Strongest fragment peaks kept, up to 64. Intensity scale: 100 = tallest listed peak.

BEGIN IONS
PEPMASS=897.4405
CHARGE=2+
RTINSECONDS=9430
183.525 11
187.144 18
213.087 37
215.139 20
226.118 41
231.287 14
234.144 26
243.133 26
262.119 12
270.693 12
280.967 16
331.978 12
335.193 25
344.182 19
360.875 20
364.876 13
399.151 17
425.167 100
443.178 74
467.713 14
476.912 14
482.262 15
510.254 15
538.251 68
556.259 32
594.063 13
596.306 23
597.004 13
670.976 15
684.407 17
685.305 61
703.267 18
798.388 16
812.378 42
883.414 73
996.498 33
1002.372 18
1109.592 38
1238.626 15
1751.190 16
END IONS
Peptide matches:
#1 [Gln->pyro-Glu]-QTETLELIASENFTSK (prob. 0.99)
Mass error: -3.7 ppm | Intensity explained: 71% | Bond coverage: 11 of 15 | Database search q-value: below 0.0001 | Source protein: Serine hydroxymethyltransferase (glyA, Q8KC36) | Protein's organism: Chlorobaculum tepidum | Measured neutral mass: 1792.866 Da | Order taken from the database: Q1-T2, E3-T4, S10-E11, S15-K16
Identified fragments: {"187.144": "int. TL-CO", "213.087": "b_2", "215.139": "int. TL", "234.144": "y_2", "243.133": "int. LE", "262.119": "int. NF", "335.193": "y_3", "344.182": "int. ETL", "425.167": "b_4-H2O", "443.178": "b_4", "482.262": "y_4", "538.251": "b_5-H2O", "556.259": "b_5", "596.306": "y_5", "685.305": "b_6", "798.388": "b_7", "812.378": "y_7", "883.414": "y_8", "996.498": "y_9", "1109.592": "y_10", "1238.626": "y_11"}

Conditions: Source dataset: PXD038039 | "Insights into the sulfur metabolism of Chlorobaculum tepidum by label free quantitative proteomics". The sample was obtained from Chlorobaculum tepidum TLS. The sample: material: whole cell lysate; time: 40 hours post incubation. The protease used was trypsin. Note that fragmentation was by HCD.